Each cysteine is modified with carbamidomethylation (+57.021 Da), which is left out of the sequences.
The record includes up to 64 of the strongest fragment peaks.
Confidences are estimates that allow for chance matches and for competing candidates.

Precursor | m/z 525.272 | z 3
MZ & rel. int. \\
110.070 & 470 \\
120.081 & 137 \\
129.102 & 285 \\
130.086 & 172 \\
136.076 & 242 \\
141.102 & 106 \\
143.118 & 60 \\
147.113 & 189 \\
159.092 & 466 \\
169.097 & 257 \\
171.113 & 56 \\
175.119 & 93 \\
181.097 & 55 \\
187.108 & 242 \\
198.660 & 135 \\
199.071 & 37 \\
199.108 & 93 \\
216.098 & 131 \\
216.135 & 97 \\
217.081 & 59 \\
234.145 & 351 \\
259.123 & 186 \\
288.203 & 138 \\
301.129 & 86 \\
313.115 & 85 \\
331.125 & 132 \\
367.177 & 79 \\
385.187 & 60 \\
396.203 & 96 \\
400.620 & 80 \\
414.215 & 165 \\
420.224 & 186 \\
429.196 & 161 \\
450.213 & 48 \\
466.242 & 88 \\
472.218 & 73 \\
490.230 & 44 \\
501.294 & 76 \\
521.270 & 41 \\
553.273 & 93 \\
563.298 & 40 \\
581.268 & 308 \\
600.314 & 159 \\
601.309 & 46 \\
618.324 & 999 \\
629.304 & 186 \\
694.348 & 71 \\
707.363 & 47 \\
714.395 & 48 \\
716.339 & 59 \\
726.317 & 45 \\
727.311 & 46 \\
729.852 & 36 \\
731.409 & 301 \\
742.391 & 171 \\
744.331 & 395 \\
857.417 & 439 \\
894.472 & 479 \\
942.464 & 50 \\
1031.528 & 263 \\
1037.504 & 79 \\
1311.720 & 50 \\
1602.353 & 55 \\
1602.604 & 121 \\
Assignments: 147.11 is y1, 234.15 is y2, 420.22 is y3, 521.27 is y4, 618.32 is y5, 731.41 is y6, 894.47 is y7, 1031.53 is y8, 129.10 is y1-H2O, 130.09 is y1-NH3, 216.14 is y2-H2O, 600.31 is y5-H2O, 187.11 is a2, 171.11 is PT-CO internal, 181.10 is PT-H2O internal, 199.07 is DT-H2O internal, 199.11 is PT internal, 216.10 is TN internal, 217.08 is DT internal, 301.13 is HY internal, 313.12 is DTN-H2O internal, 331.13 is DTN internal, 367.18 is PTW-H2O internal, 385.19 is PTW internal, 414.22 is LHY internal, 466.24 is TNLH internal, 472.22 is PTWS internal, 110.07 is Imm-H, 136.08 is Imm-Y, 159.09 is Imm-W
Best hit: VDTNLHYIPTWSK (near certain, 99%)
Formula: C73H108N18O21
Theoretical neutral mass: 1572.7936 Da
Intensity explained: 61%
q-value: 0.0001
Protein match: Titin (A0A5K4F423)
Neutral mass: 1572.794 Da
Order taken from the database: V1-L5

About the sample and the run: Organism: Schistosoma mansoni. Experimental condition: material: esophageal fragment; time: adult, 45 days after mouse infection. Protease for the digest: trypsin.